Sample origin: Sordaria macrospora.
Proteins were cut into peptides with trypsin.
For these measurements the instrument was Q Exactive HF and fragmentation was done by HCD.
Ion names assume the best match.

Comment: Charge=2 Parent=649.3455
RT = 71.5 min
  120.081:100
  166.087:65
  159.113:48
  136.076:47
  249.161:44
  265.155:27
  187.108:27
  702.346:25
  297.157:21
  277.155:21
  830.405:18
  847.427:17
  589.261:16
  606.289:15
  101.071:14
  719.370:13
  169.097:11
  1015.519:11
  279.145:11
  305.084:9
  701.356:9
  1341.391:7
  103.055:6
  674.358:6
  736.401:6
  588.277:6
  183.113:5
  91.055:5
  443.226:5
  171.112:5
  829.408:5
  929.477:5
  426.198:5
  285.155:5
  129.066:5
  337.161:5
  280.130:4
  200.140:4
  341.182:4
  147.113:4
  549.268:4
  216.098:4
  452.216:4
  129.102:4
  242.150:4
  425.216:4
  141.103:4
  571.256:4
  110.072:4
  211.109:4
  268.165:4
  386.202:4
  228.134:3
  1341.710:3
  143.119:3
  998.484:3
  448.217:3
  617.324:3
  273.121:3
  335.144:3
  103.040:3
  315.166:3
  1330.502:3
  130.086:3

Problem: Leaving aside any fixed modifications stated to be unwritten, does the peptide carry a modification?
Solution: No reportable modification.

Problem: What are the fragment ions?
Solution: 166.087 = y1 +F, 265.155 = y2 +V, 277.155 = b2 +YL, 448.217 = b4 +GN, 549.268 = b5 +T, 606.289 = b6 +G, 719.370 = b7 +L, 847.427 = b8 +Q, 588.277 = b6-H2O, 589.261 = b6-NH3, 701.356 = b7-H2O, 702.346 = b7-NH3, 830.405 = b8-NH3, 929.477 = b9-NH3, 1015.519 = b10-H2O, 249.161 = a2, 143.119 = internal-LG-CO, 159.113 = internal-VS-CO, 169.097 = internal-VS-H2O, 171.112 = internal-LG, 187.108 = internal-VS, 200.140 = internal-QV-CO, 216.098 = internal-NT, 228.134 = internal-QV, 242.150 = internal-LQ, 273.121 = internal-GNT, 285.155 = internal-LGN, 297.157 = internal-QVS-H2O, 315.166 = internal-QVS, 386.202 = internal-LGNT, 101.071 = immonium Q, 120.081 = immonium F, 136.076 = immonium Y

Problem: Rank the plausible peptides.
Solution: YLGNTGLQVSVF, probability 0.99